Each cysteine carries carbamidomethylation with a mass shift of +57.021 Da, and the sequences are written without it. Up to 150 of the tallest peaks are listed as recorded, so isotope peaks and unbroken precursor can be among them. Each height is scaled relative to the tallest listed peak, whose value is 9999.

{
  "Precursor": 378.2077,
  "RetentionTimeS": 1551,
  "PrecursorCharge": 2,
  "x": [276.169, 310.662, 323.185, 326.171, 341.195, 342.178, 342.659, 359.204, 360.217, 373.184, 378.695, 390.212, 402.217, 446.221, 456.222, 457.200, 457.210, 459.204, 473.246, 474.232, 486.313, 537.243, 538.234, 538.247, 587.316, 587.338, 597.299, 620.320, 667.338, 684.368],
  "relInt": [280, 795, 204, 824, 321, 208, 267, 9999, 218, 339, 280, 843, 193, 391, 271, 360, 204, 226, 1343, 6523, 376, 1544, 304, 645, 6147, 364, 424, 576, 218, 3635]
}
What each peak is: 359.204 = y3; 474.232 = y4; 587.316 = y5; 684.368 = y6; 326.171 = internal PID; 457.200 = y4-NH3; 341.195 = y3-H2O; 456.222 = y4-H2O; 667.338 = y6-NH3; 342.178 = y3-NH3
First choice: APIDPSR (confident, 99%)
Modified residues: none
Elemental formula: C32H54N10O11
Mass error: +4.6 ppm
Cleavages seen: 4 of 6
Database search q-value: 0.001
Source protein: Major tail tube protein (S3_017, A0A3S8G5Y4)
Position in protein: 53-59
Precursor neutral mass: 754.401 Da
Residues whose order the peaks leave open: P5-R7

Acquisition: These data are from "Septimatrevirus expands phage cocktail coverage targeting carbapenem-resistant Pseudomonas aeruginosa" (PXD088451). Proteins were proteolysed with trypsin. MS/MS acquired on timsTOF HT.